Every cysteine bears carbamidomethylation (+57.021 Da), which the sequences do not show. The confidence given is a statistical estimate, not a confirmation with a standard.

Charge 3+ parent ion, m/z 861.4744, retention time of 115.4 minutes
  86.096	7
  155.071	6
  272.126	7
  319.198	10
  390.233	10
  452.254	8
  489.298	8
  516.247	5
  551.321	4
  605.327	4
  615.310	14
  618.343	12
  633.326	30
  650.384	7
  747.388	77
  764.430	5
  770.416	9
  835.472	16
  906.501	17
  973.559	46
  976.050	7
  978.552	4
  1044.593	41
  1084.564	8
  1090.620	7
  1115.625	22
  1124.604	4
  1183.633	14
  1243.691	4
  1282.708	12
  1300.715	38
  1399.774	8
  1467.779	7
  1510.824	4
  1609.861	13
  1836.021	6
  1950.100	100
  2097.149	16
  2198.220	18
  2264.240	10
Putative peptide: VDGLTFPPEKVVGGAAALLEEVAATK (99%)
PTMs: none
Mass error: +0.4 ppm
Intensity explained: 88%
Backbone bonds with an ion: 16 of 25
Precursor neutral mass: 2581.401 Da
Stretches of unproven order: V1-G3, P7-K10, G14-A15, A24-K26
Explained peaks:
319.198 y3 +ATK
390.233 y4 +A
489.298 y5 +V
618.343 y6 +E
747.388 y7 +E
973.559 y9 +LL
1044.593 y10 +A
1115.625 y11 +A
1243.691 y13 +GA
1300.715 y14 +G
1399.774 y15 +V
1950.100 y20
2097.149 y21 +F
2198.220 y22 +T
272.126 b3 +VDG
633.326 b6 +LTF
1084.564 b10
1183.633 b11 +V
1282.708 b12 +V
1467.779 b15 +GGA
1609.861 b17 +AA
1836.021 b19 +LL
2264.240 b23
1090.620 y22-H2O++
615.310 b6-H2O
605.327 a6
452.254 internal PPEK
551.321 internal PPEKV
650.384 internal PPEKVV
86.096 immonium L/I

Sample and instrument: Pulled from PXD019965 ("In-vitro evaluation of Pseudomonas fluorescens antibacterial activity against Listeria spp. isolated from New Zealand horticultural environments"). Organism: Pseudomonas fluorescens. Sample details: material: cells; medium: BHI broth; time: 24 h growth; extract: whole-cell lysate, tryptic digest. Digestion was done with trypsin. Acquisition was done on TripleTOF 6600.